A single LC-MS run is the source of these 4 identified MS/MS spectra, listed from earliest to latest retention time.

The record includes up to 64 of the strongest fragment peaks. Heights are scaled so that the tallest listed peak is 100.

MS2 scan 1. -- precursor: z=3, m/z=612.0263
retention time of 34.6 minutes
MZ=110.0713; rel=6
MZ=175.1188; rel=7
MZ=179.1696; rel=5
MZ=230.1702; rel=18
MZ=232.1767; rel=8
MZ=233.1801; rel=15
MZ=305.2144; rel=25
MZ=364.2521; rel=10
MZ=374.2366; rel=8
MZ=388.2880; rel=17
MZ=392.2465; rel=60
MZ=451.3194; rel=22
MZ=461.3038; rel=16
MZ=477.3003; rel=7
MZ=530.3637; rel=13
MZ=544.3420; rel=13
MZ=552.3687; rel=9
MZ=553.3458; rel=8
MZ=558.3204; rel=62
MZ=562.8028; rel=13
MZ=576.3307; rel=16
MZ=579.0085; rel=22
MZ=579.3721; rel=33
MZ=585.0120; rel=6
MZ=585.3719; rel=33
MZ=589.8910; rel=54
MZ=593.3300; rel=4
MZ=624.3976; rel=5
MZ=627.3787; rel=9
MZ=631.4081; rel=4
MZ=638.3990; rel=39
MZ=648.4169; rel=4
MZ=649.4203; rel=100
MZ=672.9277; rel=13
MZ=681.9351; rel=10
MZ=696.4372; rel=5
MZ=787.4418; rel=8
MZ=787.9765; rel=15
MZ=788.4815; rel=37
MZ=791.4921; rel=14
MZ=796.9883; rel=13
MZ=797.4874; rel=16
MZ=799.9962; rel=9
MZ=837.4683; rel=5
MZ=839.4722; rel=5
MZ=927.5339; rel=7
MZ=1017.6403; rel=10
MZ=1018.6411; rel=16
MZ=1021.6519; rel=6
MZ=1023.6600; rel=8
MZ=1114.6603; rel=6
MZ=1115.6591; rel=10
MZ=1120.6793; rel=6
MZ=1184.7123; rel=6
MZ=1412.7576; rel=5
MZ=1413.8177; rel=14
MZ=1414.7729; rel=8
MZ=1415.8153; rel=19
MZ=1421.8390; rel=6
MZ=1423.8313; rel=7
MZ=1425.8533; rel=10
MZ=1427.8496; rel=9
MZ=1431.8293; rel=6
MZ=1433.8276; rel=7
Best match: [TMTpro]-SPS[Phospho]PK[TMTpro]PTK[TMTpro]
Estimated probability: 0.99
Competing matches: none in contention
Calculated mass: 1833.0583 Da; Error: -0.7 ppm; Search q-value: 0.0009; Protein match: RNA-binding protein with serine-rich domain 1 (RNPS1, Q15287); Neutral mass: 1833.057 Da; Residues whose order the peaks leave open: P2-S3, P4-K5
Peak identities:
MZ=110.0713; rel=6; id=none
MZ=175.1188; rel=7; id=none
MZ=179.1696; rel=5; id=none
MZ=230.1702; rel=18; id=none
MZ=232.1767; rel=8; id=none
MZ=233.1801; rel=15; id=none
MZ=305.2144; rel=25; id=intact tag
MZ=364.2521; rel=10; id=a1
MZ=374.2366; rel=8; id=none
MZ=388.2880; rel=17; id=none
MZ=392.2465; rel=60; id=b1
MZ=451.3194; rel=22; id=y1
MZ=461.3038; rel=16; id=a2
MZ=477.3003; rel=7; id=none
MZ=530.3637; rel=13; id=int(PK[TMTpro])
MZ=544.3420; rel=13; id=b5-98^2
MZ=552.3687; rel=9; id=y2
MZ=553.3458; rel=8; id=none
MZ=558.3204; rel=62; id=b3-98
MZ=562.8028; rel=13; id=none
MZ=576.3307; rel=16; id=none
MZ=579.0085; rel=22; id=none
MZ=579.3721; rel=33; id=prec-98^3
MZ=585.0120; rel=6; id=none
MZ=585.3719; rel=33; id=none
MZ=589.8910; rel=54; id=y5^2
MZ=593.3300; rel=4; id=b5^2
MZ=624.3976; rel=5; id=y6-98^2
MZ=627.3787; rel=9; id=none
MZ=631.4081; rel=4; id=y3-18
MZ=638.3990; rel=39; id=none
MZ=648.4169; rel=4; id=none
MZ=649.4203; rel=100; id=y3
MZ=672.9277; rel=13; id=y7-98^2
MZ=681.9351; rel=10; id=none
MZ=696.4372; rel=5; id=none
MZ=787.4418; rel=8; id=none
MZ=787.9765; rel=15; id=none
MZ=788.4815; rel=37; id=none
MZ=791.4921; rel=14; id=none
MZ=796.9883; rel=13; id=none
MZ=797.4874; rel=16; id=none
MZ=799.9962; rel=9; id=none
MZ=837.4683; rel=5; id=none
MZ=839.4722; rel=5; id=none
MZ=927.5339; rel=7; id=none
MZ=1017.6403; rel=10; id=none
MZ=1018.6411; rel=16; id=none
MZ=1021.6519; rel=6; id=none
MZ=1023.6600; rel=8; id=none
MZ=1114.6603; rel=6; id=none
MZ=1115.6591; rel=10; id=none
MZ=1120.6793; rel=6; id=none
MZ=1184.7123; rel=6; id=none
MZ=1412.7576; rel=5; id=none
MZ=1413.8177; rel=14; id=none
MZ=1414.7729; rel=8; id=none
MZ=1415.8153; rel=19; id=none
MZ=1421.8390; rel=6; id=none
MZ=1423.8313; rel=7; id=none
MZ=1425.8533; rel=10; id=none
MZ=1427.8496; rel=9; id=none
MZ=1431.8293; rel=6; id=none
MZ=1433.8276; rel=7; id=none

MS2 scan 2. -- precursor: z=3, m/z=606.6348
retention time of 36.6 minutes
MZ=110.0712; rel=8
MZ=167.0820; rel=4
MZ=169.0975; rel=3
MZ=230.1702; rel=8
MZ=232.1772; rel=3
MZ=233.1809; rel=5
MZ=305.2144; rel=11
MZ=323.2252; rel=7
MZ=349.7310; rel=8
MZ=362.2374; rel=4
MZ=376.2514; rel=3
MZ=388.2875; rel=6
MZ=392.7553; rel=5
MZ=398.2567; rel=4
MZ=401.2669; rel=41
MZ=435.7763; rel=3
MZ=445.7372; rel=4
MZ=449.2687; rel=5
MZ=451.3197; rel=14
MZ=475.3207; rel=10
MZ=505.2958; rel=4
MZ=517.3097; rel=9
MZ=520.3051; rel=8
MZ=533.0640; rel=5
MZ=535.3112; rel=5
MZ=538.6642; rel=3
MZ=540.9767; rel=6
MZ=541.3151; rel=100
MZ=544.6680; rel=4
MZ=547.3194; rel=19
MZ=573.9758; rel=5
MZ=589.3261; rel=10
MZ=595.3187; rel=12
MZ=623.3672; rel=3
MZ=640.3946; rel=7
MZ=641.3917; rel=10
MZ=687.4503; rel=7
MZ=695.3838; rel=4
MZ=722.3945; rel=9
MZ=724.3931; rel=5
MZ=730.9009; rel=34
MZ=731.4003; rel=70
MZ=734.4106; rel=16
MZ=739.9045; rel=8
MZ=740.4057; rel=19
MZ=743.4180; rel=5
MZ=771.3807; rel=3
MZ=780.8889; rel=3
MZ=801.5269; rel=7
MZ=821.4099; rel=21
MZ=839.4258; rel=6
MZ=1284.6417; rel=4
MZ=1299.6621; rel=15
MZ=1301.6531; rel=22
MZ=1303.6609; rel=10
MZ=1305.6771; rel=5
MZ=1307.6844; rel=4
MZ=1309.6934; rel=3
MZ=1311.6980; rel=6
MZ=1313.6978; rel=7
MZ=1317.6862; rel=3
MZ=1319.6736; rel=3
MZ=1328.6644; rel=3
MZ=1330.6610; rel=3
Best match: [TMTpro]-GSAS[Phospho]YS[Phospho]PPRK[TMTpro]
Estimated probability: 0.98
Competing matches: none in contention
Calculated mass: 1816.8771 Da; Error: +3.0 ppm; Protein match: Protein POLR1D, isoform 2 (POLR1D, P0DPB5); Neutral mass: 1816.883 Da; Residues whose order the peaks leave open: S4-S6, P7-R9
Peak identities:
MZ=110.0712; rel=8; id=none
MZ=167.0820; rel=4; id=none
MZ=169.0975; rel=3; id=none
MZ=230.1702; rel=8; id=none
MZ=232.1772; rel=3; id=none
MZ=233.1809; rel=5; id=none
MZ=305.2144; rel=11; id=intact tag
MZ=323.2252; rel=7; id=none
MZ=349.7310; rel=8; id=none
MZ=362.2374; rel=4; id=b1
MZ=376.2514; rel=3; id=none
MZ=388.2875; rel=6; id=none
MZ=392.7553; rel=5; id=y4-17^2
MZ=398.2567; rel=4; id=none
MZ=401.2669; rel=41; id=y4^2
MZ=435.7763; rel=3; id=y5-98^2
MZ=445.7372; rel=4; id=none
MZ=449.2687; rel=5; id=b2
MZ=451.3197; rel=14; id=y1
MZ=475.3207; rel=10; id=none
MZ=505.2958; rel=4; id=none
MZ=517.3097; rel=9; id=y6-98^2
MZ=520.3051; rel=8; id=b3
MZ=533.0640; rel=5; id=none
MZ=535.3112; rel=5; id=none
MZ=538.6642; rel=3; id=none
MZ=540.9767; rel=6; id=none
MZ=541.3151; rel=100; id=none
MZ=544.6680; rel=4; id=none
MZ=547.3194; rel=19; id=none
MZ=573.9758; rel=5; id=prec-98^3
MZ=589.3261; rel=10; id=b4-98
MZ=595.3187; rel=12; id=none
MZ=623.3672; rel=3; id=none
MZ=640.3946; rel=7; id=none
MZ=641.3917; rel=10; id=none
MZ=687.4503; rel=7; id=y3-17
MZ=695.3838; rel=4; id=none
MZ=722.3945; rel=9; id=none
MZ=724.3931; rel=5; id=none
MZ=730.9009; rel=34; id=none
MZ=731.4003; rel=70; id=none
MZ=734.4106; rel=16; id=none
MZ=739.9045; rel=8; id=none
MZ=740.4057; rel=19; id=none
MZ=743.4180; rel=5; id=none
MZ=771.3807; rel=3; id=none
MZ=780.8889; rel=3; id=none
MZ=801.5269; rel=7; id=y4
MZ=821.4099; rel=21; id=none
MZ=839.4258; rel=6; id=none
MZ=1284.6417; rel=4; id=none
MZ=1299.6621; rel=15; id=none
MZ=1301.6531; rel=22; id=none
MZ=1303.6609; rel=10; id=none
MZ=1305.6771; rel=5; id=none
MZ=1307.6844; rel=4; id=none
MZ=1309.6934; rel=3; id=none
MZ=1311.6980; rel=6; id=none
MZ=1313.6978; rel=7; id=none
MZ=1317.6862; rel=3; id=none
MZ=1319.6736; rel=3; id=none
MZ=1328.6644; rel=3; id=none
MZ=1330.6610; rel=3; id=none

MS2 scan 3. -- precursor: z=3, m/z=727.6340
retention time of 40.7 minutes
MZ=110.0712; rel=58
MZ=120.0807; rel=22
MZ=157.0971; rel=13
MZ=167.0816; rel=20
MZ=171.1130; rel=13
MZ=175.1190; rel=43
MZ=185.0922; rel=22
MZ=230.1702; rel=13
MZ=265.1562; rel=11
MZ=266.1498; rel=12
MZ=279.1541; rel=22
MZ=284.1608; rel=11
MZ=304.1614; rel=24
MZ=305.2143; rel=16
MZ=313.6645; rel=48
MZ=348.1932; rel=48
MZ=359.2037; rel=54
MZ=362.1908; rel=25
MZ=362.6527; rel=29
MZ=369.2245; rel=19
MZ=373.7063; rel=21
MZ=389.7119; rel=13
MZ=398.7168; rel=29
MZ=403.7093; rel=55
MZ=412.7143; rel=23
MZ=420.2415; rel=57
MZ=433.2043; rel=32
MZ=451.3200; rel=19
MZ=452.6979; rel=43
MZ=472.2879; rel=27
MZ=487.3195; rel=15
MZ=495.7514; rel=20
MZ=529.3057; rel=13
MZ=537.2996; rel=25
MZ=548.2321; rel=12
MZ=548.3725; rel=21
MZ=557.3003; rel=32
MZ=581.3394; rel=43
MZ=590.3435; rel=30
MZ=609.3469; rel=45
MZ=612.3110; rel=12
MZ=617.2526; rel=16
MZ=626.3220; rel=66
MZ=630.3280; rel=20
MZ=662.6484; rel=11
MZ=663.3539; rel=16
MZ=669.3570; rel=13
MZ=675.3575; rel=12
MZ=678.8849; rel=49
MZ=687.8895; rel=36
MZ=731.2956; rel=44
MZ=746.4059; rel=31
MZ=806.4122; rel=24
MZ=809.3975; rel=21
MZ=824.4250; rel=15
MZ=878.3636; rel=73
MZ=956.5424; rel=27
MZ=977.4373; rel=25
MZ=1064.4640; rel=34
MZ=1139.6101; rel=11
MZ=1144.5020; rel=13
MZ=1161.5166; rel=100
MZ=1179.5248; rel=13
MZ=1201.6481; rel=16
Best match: [TMTpro]-DHS[Phospho]PTPSVFNS[Phospho]DEER
Estimated probability: 0.99
Competing matches: none in contention
Calculated mass: 2179.8785 Da; Error: +0.8 ppm; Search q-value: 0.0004; Protein match: Pre-mRNA 3'-end-processing factor FIP1 (FIP1L1, Q6UN15); Neutral mass: 2179.880 Da; Residues whose order the peaks leave open: P4-S11
Peak identities:
MZ=110.0712; rel=58; id=Imm-H
MZ=120.0807; rel=22; id=Imm-F
MZ=157.0971; rel=13; id=int(PS-28)
MZ=167.0816; rel=20; id=int(PS-18)
MZ=171.1130; rel=13; id=none
MZ=175.1190; rel=43; id=y1
MZ=185.0922; rel=22; id=int(PS)
MZ=230.1702; rel=13; id=none
MZ=265.1562; rel=11; id=none
MZ=266.1498; rel=12; id=int(PSV-18)
MZ=279.1541; rel=22; id=b2^2
MZ=284.1608; rel=11; id=int(PSV)
MZ=304.1614; rel=24; id=y2
MZ=305.2143; rel=16; id=intact tag
MZ=313.6645; rel=48; id=b3-98^2
MZ=348.1932; rel=48; id=none
MZ=359.2037; rel=54; id=none
MZ=362.1908; rel=25; id=b4-98^2
MZ=362.6527; rel=29; id=b3^2
MZ=369.2245; rel=19; id=none
MZ=373.7063; rel=21; id=none
MZ=389.7119; rel=13; id=none
MZ=398.7168; rel=29; id=none
MZ=403.7093; rel=55; id=none
MZ=412.7143; rel=23; id=b5-98^2
MZ=420.2415; rel=57; id=b1
MZ=433.2043; rel=32; id=y3
MZ=451.3200; rel=19; id=none
MZ=452.6979; rel=43; id=b5-18^2
MZ=472.2879; rel=27; id=none
MZ=487.3195; rel=15; id=none
MZ=495.7514; rel=20; id=none
MZ=529.3057; rel=13; id=a2
MZ=537.2996; rel=25; id=none
MZ=548.2321; rel=12; id=y4
MZ=548.3725; rel=21; id=none
MZ=557.3003; rel=32; id=b2
MZ=581.3394; rel=43; id=none
MZ=590.3435; rel=30; id=none
MZ=609.3469; rel=45; id=none
MZ=612.3110; rel=12; id=none
MZ=617.2526; rel=16; id=y5-98
MZ=626.3220; rel=66; id=b3-98
MZ=630.3280; rel=20; id=none
MZ=662.6484; rel=11; id=none
MZ=663.3539; rel=16; id=none
MZ=669.3570; rel=13; id=none
MZ=675.3575; rel=12; id=none
MZ=678.8849; rel=49; id=none
MZ=687.8895; rel=36; id=none
MZ=731.2956; rel=44; id=y6-98
MZ=746.4059; rel=31; id=none
MZ=806.4122; rel=24; id=none
MZ=809.3975; rel=21; id=none
MZ=824.4250; rel=15; id=b5-98
MZ=878.3636; rel=73; id=y7-98
MZ=956.5424; rel=27; id=none
MZ=977.4373; rel=25; id=y8-98
MZ=1064.4640; rel=34; id=y9-98
MZ=1139.6101; rel=11; id=none
MZ=1144.5020; rel=13; id=none
MZ=1161.5166; rel=100; id=y10-98
MZ=1179.5248; rel=13; id=none
MZ=1201.6481; rel=16; id=none

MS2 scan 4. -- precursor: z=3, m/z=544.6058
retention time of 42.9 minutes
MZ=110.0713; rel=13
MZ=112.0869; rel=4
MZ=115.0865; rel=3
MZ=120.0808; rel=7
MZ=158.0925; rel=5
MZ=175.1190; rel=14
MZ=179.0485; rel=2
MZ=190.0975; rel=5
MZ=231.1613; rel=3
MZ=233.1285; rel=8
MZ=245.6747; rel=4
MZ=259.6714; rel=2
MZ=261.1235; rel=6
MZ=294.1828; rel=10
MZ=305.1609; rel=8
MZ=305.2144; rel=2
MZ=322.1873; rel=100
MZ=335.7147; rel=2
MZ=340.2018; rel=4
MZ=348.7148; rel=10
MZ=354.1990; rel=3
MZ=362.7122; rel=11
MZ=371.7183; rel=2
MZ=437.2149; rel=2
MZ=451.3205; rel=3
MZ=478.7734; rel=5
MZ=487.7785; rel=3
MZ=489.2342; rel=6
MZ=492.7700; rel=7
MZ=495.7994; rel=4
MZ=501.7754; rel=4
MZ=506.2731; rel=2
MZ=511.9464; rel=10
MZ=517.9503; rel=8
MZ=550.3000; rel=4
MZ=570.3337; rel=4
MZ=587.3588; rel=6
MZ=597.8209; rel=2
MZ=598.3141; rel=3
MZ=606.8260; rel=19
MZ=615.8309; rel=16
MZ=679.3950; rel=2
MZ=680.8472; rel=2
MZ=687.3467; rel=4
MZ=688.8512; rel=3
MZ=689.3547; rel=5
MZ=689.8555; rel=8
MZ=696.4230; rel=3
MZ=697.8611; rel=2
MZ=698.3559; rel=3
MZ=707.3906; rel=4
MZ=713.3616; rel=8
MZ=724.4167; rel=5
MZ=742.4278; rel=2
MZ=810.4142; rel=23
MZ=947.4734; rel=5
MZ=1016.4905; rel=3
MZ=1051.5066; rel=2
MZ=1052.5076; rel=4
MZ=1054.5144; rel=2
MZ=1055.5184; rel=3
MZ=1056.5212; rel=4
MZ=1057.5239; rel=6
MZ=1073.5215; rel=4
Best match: [TMTpro]-RGS[Phospho]HPYIDFR
Estimated probability: 0.99
Competing matches: none in contention
Calculated mass: 1630.7942 Da; Error: +0.9 ppm; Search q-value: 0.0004; Protein match: High affinity 3',5'-cyclic-AMP phosphodiesterase 7A (PDE7A, Q13946); Neutral mass: 1630.796 Da; Residues whose order the peaks leave open: none
Peak identities:
MZ=110.0713; rel=13; id=Imm-H
MZ=112.0869; rel=4; id=Imm-R-17
MZ=115.0865; rel=3; id=none
MZ=120.0808; rel=7; id=Imm-F
MZ=158.0925; rel=5; id=y1-17
MZ=175.1190; rel=14; id=y1
MZ=179.0485; rel=2; id=none
MZ=190.0975; rel=5; id=none
MZ=231.1613; rel=3; id=b1^2
MZ=233.1285; rel=8; id=int(PY-28)
MZ=245.6747; rel=4; id=none
MZ=259.6714; rel=2; id=b2^2
MZ=261.1235; rel=6; id=int(PY)
MZ=294.1828; rel=10; id=b3-98^2
MZ=305.1609; rel=8; id=y2-17
MZ=305.2144; rel=2; id=intact tag
MZ=322.1873; rel=100; id=y2
MZ=335.7147; rel=2; id=none
MZ=340.2018; rel=4; id=none
MZ=348.7148; rel=10; id=none
MZ=354.1990; rel=3; id=none
MZ=362.7122; rel=11; id=b4-98^2
MZ=371.7183; rel=2; id=none
MZ=437.2149; rel=2; id=y3
MZ=451.3205; rel=3; id=none
MZ=478.7734; rel=5; id=none
MZ=487.7785; rel=3; id=none
MZ=489.2342; rel=6; id=int(PYID)
MZ=492.7700; rel=7; id=b6-98^2
MZ=495.7994; rel=4; id=none
MZ=501.7754; rel=4; id=none
MZ=506.2731; rel=2; id=none
MZ=511.9464; rel=10; id=prec-98^3
MZ=517.9503; rel=8; id=none
MZ=550.3000; rel=4; id=y4
MZ=570.3337; rel=4; id=none
MZ=587.3588; rel=6; id=b3-98
MZ=597.8209; rel=2; id=none
MZ=598.3141; rel=3; id=none
MZ=606.8260; rel=19; id=b8-98^2
MZ=615.8309; rel=16; id=none
MZ=679.3950; rel=2; id=none
MZ=680.8472; rel=2; id=none
MZ=687.3467; rel=4; id=none
MZ=688.8512; rel=3; id=none
MZ=689.3547; rel=5; id=none
MZ=689.8555; rel=8; id=none
MZ=696.4230; rel=3; id=none
MZ=697.8611; rel=2; id=none
MZ=698.3559; rel=3; id=none
MZ=707.3906; rel=4; id=none
MZ=713.3616; rel=8; id=y5
MZ=724.4167; rel=5; id=b4-98
MZ=742.4278; rel=2; id=none
MZ=810.4142; rel=23; id=y6
MZ=947.4734; rel=5; id=y7
MZ=1016.4905; rel=3; id=y8-98
MZ=1051.5066; rel=2; id=none
MZ=1052.5076; rel=4; id=none
MZ=1054.5144; rel=2; id=none
MZ=1055.5184; rel=3; id=none
MZ=1056.5212; rel=4; id=none
MZ=1057.5239; rel=6; id=none
MZ=1073.5215; rel=4; id=y9-98

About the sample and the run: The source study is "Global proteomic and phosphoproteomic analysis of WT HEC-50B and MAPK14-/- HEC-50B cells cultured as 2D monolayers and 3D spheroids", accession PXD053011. Organism(s): Homo sapiens. Conditions of this sample: strain: HEC-50B; material: cells; time: 12 days culture; extract: phosphopeptides (Fe-NTA enrichment); mixed conditions: wild type and MAPK14 knockout, 2D monolayer and 3D spheroid; fraction: 2. Protein digestion was performed with trypsin. The measurements used Orbitrap Exploris 480 as the mass spectrometer and HCD for fragmentation.